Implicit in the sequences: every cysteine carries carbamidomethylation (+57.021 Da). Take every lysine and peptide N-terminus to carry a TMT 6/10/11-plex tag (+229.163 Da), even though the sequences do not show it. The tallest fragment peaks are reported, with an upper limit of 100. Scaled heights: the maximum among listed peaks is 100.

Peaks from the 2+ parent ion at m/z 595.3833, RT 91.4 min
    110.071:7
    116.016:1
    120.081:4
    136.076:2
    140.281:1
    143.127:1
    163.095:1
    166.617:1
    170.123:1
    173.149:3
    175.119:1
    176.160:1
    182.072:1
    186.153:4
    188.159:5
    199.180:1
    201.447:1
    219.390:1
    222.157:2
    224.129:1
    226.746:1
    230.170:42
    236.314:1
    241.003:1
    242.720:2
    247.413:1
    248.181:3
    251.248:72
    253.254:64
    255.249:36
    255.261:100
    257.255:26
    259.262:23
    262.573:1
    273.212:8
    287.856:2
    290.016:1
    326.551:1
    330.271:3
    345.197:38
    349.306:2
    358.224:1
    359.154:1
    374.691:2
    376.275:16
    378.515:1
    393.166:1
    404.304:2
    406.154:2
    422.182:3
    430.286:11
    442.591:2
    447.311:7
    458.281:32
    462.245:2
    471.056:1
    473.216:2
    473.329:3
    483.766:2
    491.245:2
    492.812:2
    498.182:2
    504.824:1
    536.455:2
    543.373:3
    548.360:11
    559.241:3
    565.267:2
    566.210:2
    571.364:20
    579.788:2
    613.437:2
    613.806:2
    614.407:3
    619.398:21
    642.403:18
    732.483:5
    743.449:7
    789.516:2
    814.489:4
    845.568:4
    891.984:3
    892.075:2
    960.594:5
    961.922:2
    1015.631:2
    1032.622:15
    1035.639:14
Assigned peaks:
- 376.275: y1 +K
- 447.311: y2 +A
- 548.360: y3 +T
- 619.398: y4 +A
- 732.483: y5 +I
- 845.568: y6 +L
- 345.197: b1 +D
- 458.281: b2 +L
- 571.364: b3 +I
- 642.403: b4 +A
- 743.449: b5 +T
- 814.489: b6 +A
- 430.286: a2
- 543.373: a3
- 614.407: a4
- 230.170: whole tag
Best match: DLIATAK
ID confidence: secure, 99%
Modified residues: only the fixed ones
Chemical formula: C48[13C]8H98N10[15N]2O15
Precursor error: +3.1 ppm
Protein match: Vinculin (MGAL_10B058989, A0A8B6BJ49)
Taxon: Mytilus galloprovincialis
Precursor neutral mass: 1188.752 Da
Order not shown by the fragments: none

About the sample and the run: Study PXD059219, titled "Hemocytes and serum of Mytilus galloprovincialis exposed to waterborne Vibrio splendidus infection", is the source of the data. The sample under study is from Mytilus galloprovincialis. Conditions of this sample: run type: fraction series; material: hemocytes; tmt mix: 5 control and 5 Vibrio splendidus infected pools; fraction: high pH fraction 6. The digesting enzyme was trypsin. Instrument used: LTQ Orbitrap Elite.